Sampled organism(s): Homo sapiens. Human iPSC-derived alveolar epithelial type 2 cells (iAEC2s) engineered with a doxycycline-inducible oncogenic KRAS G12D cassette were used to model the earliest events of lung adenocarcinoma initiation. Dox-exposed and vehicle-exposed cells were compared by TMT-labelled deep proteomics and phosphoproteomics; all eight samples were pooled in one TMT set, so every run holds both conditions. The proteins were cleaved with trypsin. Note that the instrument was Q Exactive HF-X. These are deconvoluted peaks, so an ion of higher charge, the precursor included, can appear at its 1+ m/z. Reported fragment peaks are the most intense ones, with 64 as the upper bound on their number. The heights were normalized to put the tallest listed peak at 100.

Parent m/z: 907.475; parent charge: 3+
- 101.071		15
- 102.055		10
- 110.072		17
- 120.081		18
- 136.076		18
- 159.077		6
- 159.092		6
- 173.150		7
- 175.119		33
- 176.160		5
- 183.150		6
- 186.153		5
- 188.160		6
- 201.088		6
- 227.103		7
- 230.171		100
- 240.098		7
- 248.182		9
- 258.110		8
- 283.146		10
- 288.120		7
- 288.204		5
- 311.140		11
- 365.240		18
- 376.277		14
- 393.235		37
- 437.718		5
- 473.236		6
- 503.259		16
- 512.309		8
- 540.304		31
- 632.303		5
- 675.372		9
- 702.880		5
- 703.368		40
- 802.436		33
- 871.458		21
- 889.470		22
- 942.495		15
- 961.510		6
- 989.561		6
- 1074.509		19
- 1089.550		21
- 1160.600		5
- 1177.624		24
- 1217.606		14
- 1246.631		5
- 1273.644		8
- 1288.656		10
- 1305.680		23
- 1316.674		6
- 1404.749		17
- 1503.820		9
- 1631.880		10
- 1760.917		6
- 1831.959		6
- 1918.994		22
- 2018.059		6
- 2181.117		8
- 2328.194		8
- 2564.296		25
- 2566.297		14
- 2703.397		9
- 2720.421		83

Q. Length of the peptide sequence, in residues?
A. Its length is 19 residues.

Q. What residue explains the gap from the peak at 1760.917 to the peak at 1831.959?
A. The separation is 71.042, consistent with alanine (A) at residue mass 71.037.

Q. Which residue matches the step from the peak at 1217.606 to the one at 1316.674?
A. That is a gap of 99.068, so it matches valine (V) (residue mass 99.068).

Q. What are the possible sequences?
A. (+229.16)-YFYVSAEQVVQGMK(+229.16)EAQER
Confidence in the match: 99%

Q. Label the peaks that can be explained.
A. imm Q (101.07) | imm E (102.06) | imm F (120.08) | imm Y (136.08) | internal SA (159.08) | y1 (175.12) | internal AE (201.09) | intact tag (230.17) | internal EQ-H2O (240.10) | internal EQ (258.11) | internal FY-CO (283.15) | internal SAE (288.12) | internal FY (311.14) | a1 (365.24) | b1 (393.24) | y4 (503.26) | a2 (512.31) | b2 (540.30) | y5 (632.30) | a3 (675.37) | y10^2+ (702.88) | b3 (703.37) | b4 (802.44) | b5-H2O (871.46) | b5 (889.47) | b6-H2O (942.50) | y6 (989.56) | b7 (1089.55) | y8-NH3 (1160.60) | y8 (1177.62) | b8 (1217.61) | y9-NH3 (1288.66) | y9 (1305.68) | b9 (1316.67) | y10 (1404.75) | y11 (1503.82) | y12 (1631.88) | y13 (1760.92) | y14 (1831.96) | y15 (1918.99) | y16 (2018.06) | y17 (2181.12) | y18 (2328.19) | parent (2720.42)